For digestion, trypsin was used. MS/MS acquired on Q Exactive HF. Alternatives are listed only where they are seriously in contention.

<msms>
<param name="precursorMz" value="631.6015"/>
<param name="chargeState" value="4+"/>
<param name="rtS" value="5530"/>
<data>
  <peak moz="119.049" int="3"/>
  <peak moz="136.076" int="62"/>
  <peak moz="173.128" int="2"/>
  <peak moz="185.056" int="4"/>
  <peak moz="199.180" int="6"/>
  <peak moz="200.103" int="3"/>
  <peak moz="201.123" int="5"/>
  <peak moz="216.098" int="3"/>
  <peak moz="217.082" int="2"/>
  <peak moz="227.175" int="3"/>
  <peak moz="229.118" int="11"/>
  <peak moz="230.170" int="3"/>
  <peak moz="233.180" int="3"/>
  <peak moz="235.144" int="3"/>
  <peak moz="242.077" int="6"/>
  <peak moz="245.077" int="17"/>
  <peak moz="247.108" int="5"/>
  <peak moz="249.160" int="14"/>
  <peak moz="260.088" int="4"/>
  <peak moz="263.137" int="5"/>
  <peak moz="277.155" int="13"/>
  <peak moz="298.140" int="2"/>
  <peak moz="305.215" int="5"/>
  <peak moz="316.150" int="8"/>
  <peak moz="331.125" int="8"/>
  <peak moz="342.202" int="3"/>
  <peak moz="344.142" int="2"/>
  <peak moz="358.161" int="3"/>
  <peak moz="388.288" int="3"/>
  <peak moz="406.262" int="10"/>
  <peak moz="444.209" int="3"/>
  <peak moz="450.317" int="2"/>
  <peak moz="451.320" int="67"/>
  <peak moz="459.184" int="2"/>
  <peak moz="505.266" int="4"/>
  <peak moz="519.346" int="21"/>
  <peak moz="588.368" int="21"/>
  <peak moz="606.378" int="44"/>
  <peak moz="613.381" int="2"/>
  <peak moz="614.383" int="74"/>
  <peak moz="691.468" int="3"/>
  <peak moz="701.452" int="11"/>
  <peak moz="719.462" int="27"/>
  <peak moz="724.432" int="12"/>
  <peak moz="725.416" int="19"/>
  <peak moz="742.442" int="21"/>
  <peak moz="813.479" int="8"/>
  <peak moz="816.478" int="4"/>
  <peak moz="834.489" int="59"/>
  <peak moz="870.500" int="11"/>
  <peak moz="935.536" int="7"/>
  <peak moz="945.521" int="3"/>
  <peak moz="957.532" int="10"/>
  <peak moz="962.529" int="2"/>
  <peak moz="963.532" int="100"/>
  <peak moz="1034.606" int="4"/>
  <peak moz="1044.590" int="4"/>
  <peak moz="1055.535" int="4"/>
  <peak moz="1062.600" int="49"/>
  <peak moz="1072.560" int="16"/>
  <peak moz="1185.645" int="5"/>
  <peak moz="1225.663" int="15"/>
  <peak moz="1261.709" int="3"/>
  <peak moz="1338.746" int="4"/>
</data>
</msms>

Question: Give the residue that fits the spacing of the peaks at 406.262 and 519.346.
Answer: Difference 113.084, in line with leucine or isoleucine (L/I) (residue mass 113.084).

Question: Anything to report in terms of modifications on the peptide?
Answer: Yes, modified as follows: a TMTpro tag on the N-terminus and a TMTpro tag on K17.

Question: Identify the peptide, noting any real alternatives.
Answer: [TMTpro]-TLSLDEVYLIDSGAQYK[TMTpro] (prob. 0.99)

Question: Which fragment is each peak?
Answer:
mz,ion
451.320,y1+
614.383,y2+
742.442,y3+
813.479,y4+
870.500,y5+
957.532,y6+
1072.560,y7+
1185.645,y8+
406.262,b1+
519.346,b2+
606.378,b3+
719.462,b4+
834.489,b5+
963.532,b6+
1062.600,b7+
1225.663,b8+
1338.746,b9+
724.432,y3-H2O+
725.416,y3-NH3+
1055.535,y7-NH3+
588.368,b3-H2O+
701.452,b4-H2O+
816.478,b5-H2O+
945.521,b6-H2O+
1044.590,b7-H2O+
691.468,a4+
935.536,a6+
1034.606,a7+
173.128,internal-LS-CO
199.180,internal-LI-CO
200.103,internal-AQ
201.123,internal-LS
216.098,internal-SGA
217.082,internal-DE-CO
227.175,internal-LI
229.118,internal-LD
235.144,internal-VY-CO
242.077,internal-DSG-H2O
245.077,internal-DE
249.160,internal-YL-CO
260.088,internal-DSG
263.137,internal-VY
277.155,internal-YL
298.140,internal-SLD-H2O
316.150,internal-SLD
331.125,internal-DSGA
342.202,internal-LID
344.142,internal-DEV
358.161,internal-LDE
505.266,internal-EVYL
136.076,immonium Y
305.215,tag ion

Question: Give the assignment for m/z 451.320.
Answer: Peak m/z 451.320 -> y1+: the last residue (K), charge 1+.

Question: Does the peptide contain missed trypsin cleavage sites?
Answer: Count: 0.

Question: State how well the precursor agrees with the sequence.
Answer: Theoretical m/z 631.6014; mass error +0.1 ppm.

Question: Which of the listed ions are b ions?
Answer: b1, b2, b3, b4, b5, b6, b7, b8 and b9.